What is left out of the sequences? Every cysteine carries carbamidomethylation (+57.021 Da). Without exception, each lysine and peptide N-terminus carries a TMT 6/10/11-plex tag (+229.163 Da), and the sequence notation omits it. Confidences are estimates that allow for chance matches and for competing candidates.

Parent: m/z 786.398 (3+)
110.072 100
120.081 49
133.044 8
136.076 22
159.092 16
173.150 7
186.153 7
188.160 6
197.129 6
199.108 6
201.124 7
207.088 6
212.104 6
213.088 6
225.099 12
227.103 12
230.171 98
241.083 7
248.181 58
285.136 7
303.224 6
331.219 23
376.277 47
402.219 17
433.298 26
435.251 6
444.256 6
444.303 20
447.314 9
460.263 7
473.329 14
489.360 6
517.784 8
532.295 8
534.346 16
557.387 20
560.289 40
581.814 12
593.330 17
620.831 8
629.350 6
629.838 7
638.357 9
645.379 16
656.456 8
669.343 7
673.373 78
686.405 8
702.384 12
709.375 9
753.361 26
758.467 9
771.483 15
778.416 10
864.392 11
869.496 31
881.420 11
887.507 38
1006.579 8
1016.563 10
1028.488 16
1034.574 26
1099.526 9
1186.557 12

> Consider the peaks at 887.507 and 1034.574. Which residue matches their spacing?
The spacing comes out at 147.067. That corresponds to phenylalanine (F), residue mass 147.068.

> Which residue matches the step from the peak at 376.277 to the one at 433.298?
Observed 57.021, residue mass 57.021, matched to glycine (G).

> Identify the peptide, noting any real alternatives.
GN[+0.9840]GTLITFHSAFQCCGK
Reliability: 99%
Also possible: none in contention

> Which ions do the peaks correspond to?
110.072 is immonium H, 120.081 is immonium F, 133.044 is immonium C(cam), 207.088 is int(HS-H2O), 225.099 is int(HS), 230.171 is tag ion, 285.136 is int(FH), 376.277 is y1+, 402.219 is b2+, 433.298 is y2+, 532.295 is a4+, 560.289 is b4+, 593.330 is y3+, 620.831 is b10-H2O++, 629.838 is b10++, 645.379 is a5+, 673.373 is b5+, 753.361 is y4+, 864.392 is y5-NH3+, 869.496 is b7-H2O+, 881.420 is y5+, 887.507 is b7+, 1006.579 is a8+, 1016.563 is b8-H2O+, 1028.488 is y6+, 1034.574 is b8+, 1099.526 is y7+, 1186.557 is y8+

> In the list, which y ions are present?
y1, y2, y3, y4, y5, y6, y7 and y8.

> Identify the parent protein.
Tetraspanin-2 (Tspan2, Q922J6), residues 138 to 154.

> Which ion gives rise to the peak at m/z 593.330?
Ion: y3+. m/z: 593.330. Corresponds to the last 3 residues (CGK), charge 1+.

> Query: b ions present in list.
b2, b4, b5, b7, b8 and b10.